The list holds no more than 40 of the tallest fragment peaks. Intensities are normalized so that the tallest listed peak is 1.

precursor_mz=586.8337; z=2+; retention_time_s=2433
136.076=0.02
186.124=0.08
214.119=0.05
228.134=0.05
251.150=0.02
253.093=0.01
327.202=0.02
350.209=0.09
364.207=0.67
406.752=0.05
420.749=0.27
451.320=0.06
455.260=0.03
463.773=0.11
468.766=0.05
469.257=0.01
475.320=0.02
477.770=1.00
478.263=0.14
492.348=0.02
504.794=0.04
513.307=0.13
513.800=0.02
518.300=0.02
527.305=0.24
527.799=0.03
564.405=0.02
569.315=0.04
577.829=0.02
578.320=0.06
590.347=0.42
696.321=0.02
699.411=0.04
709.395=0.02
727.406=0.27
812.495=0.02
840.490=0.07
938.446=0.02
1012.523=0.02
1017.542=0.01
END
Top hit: (+304.21)-GLDHLNVT [very high, 98%]
Mods: a TMTpro tag on the N-terminus | Precursor mass error: +0.6 ppm | Share of listed intensity explained: 80% | Bond coverage: 6 of 7 | From protein: Hexokinase-1 (Hk1, P17710) | Peptide ends: one end was not made by the enzyme | Stretches of unproven order: G1-L2
Peak assignments: {"186.124": "int(NV-CO)", "214.119": "int(NV)", "228.134": "int(LN)", "251.150": "int(HL)", "253.093": "int(DH)", "327.202": "int(LNV)", "364.207": "b4^2", "420.749": "b5^2", "468.766": "b6-H2O^2", "469.257": "b6-NH3^2", "475.320": "b2", "477.770": "b6^2", "518.300": "b7-H2O^2", "527.305": "b7^2", "577.829": "precursor-H2O^2", "578.320": "precursor-NH3^2", "590.347": "b3", "699.411": "a4", "709.395": "b4-H2O", "727.406": "b4", "812.495": "a5", "840.490": "b5"}

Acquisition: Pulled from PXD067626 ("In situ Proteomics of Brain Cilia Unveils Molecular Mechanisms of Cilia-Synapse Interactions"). The sample was obtained from Mus musculus. Sample details: extract: streptavidin-enriched biotinylated proteins; fraction: fraction 4. The proteins were cleaved with trypsin. Fragmentation used: HCD.